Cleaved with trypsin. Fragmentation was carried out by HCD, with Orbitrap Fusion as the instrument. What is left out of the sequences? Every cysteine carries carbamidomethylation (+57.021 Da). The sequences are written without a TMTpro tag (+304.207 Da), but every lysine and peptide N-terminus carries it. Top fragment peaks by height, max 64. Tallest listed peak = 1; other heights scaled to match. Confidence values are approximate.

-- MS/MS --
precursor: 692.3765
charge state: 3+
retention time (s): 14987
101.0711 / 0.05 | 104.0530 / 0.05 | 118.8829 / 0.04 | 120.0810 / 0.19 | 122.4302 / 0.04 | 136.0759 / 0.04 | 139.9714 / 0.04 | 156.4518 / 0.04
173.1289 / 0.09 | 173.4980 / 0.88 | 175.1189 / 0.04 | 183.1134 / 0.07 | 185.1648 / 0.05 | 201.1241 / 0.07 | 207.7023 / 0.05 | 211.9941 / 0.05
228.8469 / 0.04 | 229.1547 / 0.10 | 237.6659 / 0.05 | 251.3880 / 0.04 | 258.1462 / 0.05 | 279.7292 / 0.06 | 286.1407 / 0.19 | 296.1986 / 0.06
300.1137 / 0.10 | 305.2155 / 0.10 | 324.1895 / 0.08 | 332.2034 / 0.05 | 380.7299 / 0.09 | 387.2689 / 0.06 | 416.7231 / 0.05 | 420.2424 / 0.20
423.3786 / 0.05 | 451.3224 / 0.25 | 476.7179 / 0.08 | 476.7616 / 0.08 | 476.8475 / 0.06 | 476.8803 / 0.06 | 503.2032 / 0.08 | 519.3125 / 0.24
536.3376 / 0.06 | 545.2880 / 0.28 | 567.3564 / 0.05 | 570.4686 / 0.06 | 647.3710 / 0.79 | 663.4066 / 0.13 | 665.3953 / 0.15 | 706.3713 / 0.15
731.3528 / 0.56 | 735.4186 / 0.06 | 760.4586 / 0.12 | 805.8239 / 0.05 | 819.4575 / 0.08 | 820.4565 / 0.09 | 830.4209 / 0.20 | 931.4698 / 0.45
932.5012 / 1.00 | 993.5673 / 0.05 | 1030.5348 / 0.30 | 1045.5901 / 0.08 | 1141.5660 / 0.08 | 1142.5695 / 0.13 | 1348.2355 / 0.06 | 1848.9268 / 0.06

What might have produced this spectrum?
DVQIGDIVTVGECRPL [firm, 99%]

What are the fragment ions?
101.0711 = imm(Q); 173.1289 = int VT-CO; 183.1134 = int VT-H2O; 201.1241 = int VT; 229.1547 = y2; 258.1462 = int TVG; 286.1407 = int IGD; 305.2155 = tag ion; 420.2424 = b1; 503.2032 = int GECR; 519.3125 = b2; 545.2880 = y4; 647.3710 = b3; 706.3713 = y13-NH3 2+; 731.3528 = y6; 760.4586 = b4; 830.4209 = y7; 931.4698 = y8; 932.5012 = b6; 1030.5348 = y9; 1045.5901 = b7

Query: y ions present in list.
y2, y4, y6, y7, y8 and y9.

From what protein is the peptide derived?
Small ribosomal subunit protein uS17 (Rps11, P62281), residues 119 to 134; the same sequence is also encoded elsewhere (other genes: 1).

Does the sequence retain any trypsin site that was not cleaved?
Zero.

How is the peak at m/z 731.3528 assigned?
m/z 731.3528 is due to y6, that is, the last 6 residues (GECRPL), charge 1+.